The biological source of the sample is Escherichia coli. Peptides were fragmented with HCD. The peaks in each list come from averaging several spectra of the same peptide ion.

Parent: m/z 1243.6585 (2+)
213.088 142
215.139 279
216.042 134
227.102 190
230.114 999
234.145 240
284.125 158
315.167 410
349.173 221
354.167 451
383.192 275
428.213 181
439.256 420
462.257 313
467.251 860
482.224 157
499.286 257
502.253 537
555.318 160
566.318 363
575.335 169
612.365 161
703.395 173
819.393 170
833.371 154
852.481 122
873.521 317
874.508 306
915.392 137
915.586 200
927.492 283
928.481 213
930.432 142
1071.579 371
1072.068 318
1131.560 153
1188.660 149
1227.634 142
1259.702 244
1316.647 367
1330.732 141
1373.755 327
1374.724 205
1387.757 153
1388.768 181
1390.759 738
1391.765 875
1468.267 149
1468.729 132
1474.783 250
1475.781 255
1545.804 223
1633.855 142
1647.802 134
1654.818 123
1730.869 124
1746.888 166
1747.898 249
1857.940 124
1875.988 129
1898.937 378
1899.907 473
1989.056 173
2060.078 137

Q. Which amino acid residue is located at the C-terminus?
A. Lysine, i.e. K.

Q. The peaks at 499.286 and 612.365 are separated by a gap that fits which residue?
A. The gap amounts to 113.079; the matching residue is leucine or isoleucine (L/I) at residue mass 113.084.

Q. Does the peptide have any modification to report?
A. Yes. Reportable: deamidation on N16.

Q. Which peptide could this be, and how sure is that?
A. TNVLALQNSASGAATN[+0.9840]VGIQILDSK
P(correct): 99%
Other contenders: n/a

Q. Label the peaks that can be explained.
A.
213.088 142 none
215.139 279 none
216.042 134 none
227.102 190 none
230.114 999 none
234.145 240 y2
284.125 158 none
315.167 410 b3
349.173 221 y3
354.167 451 none
383.192 275 none
428.213 181 none
439.256 420 none
462.257 313 y4
467.251 860 none
482.224 157 none
499.286 257 b5
502.253 537 none
555.318 160 none
566.318 363 none
575.335 169 y5
612.365 161 b6
703.395 173 y6
819.393 170 none
833.371 154 none
852.481 122 none
873.521 317 y8
874.508 306 none
915.392 137 none
915.586 200 none
927.492 283 none
928.481 213 none
930.432 142 none
1071.579 371 none
1072.068 318 none
1131.560 153 none
1188.660 149 y11
1227.634 142 b13
1259.702 244 y12
1316.647 367 none
1330.732 141 y13
1373.755 327 none
1374.724 205 none
1387.757 153 y14
1388.768 181 y14 isotope
1390.759 738 none
1391.765 875 none
1468.267 149 none
1468.729 132 none
1474.783 250 y15
1475.781 255 y15 isotope
1545.804 223 y16
1633.855 142 none
1647.802 134 none
1654.818 123 none
1730.869 124 none
1746.888 166 y18
1747.898 249 y18 isotope
1857.940 124 y19-NH3
1875.988 129 none
1898.937 378 none
1899.907 473 none
1989.056 173 none
2060.078 137 none

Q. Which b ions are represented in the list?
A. b3, b5, b6 and b13.

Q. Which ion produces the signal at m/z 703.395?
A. m/z: 703.395 | Ion: y6 | Description: the last 6 residues (QILDSK), charge 1+

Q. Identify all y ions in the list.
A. y2, y3, y4, y5, y6, y8, y11, y12, y13, y14, y15, y16 and y18.